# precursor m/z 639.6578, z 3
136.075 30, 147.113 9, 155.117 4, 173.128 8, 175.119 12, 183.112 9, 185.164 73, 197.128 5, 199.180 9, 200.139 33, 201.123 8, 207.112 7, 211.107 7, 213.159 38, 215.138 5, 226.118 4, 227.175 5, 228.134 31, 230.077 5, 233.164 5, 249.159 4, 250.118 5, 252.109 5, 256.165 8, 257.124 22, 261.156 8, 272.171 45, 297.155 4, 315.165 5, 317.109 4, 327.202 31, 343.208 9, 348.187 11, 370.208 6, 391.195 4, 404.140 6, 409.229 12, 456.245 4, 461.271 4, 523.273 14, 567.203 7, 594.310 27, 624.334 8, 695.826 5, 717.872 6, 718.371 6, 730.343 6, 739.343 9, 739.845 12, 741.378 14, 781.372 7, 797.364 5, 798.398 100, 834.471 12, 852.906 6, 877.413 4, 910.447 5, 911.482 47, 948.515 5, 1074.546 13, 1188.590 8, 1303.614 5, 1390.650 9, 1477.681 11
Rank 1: VLNLSSN(deam)NYLGFANHPR
Posterior probability: 80%
Alternative assignments: VINLSSN(deam)NYLGFANHPR, 10%; VLNLSSNN(deam)YLGFANHPR, 10%
What each peak is (top candidate):
136.075: imm Y
173.128: int. LS-CO
175.119: y1
183.112: int. LS-H2O
185.164: a2
200.139: int. LN-CO
201.123: int. LS
213.159: b2
228.134: int. LN
230.077: int. N(deam)N
252.109: int. NH
272.171: y2
297.155: int. NLS-H2O
315.165: int. NLS
317.109: int. SN(deam)N
327.202: b3
391.195: int. NYL
404.140: int. SSN(deam)N
409.229: y3
456.245: y8²⁺
523.273: y4
594.310: y5
695.826: y12²⁺
730.343: y13-H2O²⁺
739.343: y13²⁺
739.845: y13²⁺ iso1
741.378: y6
781.372: y7-NH3
798.398: y7
852.906: y15²⁺
911.482: y8
1074.546: y9
1188.590: y10
1303.614: y11
1390.650: y12
1477.681: y13

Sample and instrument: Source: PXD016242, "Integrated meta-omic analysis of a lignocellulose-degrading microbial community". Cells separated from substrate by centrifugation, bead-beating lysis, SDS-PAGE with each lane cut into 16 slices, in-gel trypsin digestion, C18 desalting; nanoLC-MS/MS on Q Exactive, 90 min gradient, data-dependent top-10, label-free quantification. The proteins had been digested by trypsin. Instrument and fragmentation method: Q Exactive, HCD.